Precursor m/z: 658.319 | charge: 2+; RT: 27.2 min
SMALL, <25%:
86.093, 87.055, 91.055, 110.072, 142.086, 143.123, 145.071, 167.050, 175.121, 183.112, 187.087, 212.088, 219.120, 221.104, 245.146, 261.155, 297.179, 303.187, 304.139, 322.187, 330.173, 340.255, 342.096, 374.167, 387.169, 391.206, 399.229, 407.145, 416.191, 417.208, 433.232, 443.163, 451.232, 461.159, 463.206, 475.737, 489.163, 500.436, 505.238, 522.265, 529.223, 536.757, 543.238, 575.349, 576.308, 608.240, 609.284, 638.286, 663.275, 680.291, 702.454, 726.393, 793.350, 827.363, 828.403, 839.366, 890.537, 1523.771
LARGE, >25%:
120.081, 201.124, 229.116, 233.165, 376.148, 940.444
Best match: DLFIFNDEFR
Chance of being right: 99%
Not ruled out: -
Modifications: none; Species: Apis mellifera; Observed mass: 1314.623 Da
Labelled peaks:
mz,ion
175.121,y1
322.187,y2
451.232,y3
680.291,y5
827.363,y6
940.444,y7
229.116,b2
433.232,y3-H2O
663.275,y5-NH3
201.124,a2
233.165,LF-CO internal
261.155,LF internal
522.265,FIFN internal
86.093,immonium L/I
87.055,immonium N
120.081,immonium F

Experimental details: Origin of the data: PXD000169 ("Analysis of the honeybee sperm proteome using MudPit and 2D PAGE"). The origin of the sample is Apis mellifera. Experimental condition: material: sperm; time: adult male, 2-3 weeks after emergence; method: MudPIT, strong cation exchange then C18, Agilent QTOF. Digestion of the proteins employed trypsin.